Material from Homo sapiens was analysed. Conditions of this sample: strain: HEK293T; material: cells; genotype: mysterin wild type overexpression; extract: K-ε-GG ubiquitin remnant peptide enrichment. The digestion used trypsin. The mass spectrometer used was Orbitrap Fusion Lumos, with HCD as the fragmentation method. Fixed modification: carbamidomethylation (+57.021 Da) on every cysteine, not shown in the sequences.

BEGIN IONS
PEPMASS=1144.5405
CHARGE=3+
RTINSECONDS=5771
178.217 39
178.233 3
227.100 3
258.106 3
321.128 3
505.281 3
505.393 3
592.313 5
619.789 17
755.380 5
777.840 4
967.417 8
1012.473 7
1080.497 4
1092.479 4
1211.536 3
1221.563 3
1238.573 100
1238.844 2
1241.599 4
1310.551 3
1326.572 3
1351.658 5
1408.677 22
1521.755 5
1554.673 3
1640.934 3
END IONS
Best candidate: VSDYEMK[GG]LMDLDVEQLGIPEQEYSCVVK (high, 90%)
Modified residues: a diglycine remnant of ubiquitin on K7; Explained intensity: 75%; Cleavages seen: 13 of 27; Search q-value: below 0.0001; Protein's organism: Homo sapiens; Neutral mass: 3430.600 Da
Peak identities:
| m/z | ion |
|---|---|
| 505.281 | y4 |
| 592.313 | y5 +S |
| 755.380 | y6 +Y |
| 1012.473 | y8 +QE |
| 1238.573 | y10 +PE |
| 619.789 | y10^2+ |
| 1351.658 | y11 +I |
| 1408.677 | y12 +G |
| 1521.755 | y13 +L |
| 967.417 | b7 |
| 1080.497 | b8 +L |
| 1211.536 | b9 +M |
| 1326.572 | b10 +D |
| 1554.673 | b12 +LD |
| 777.840 | b12^2+ |
| 1221.563 | y10-NH3 |
| 258.106 | int(EQ) |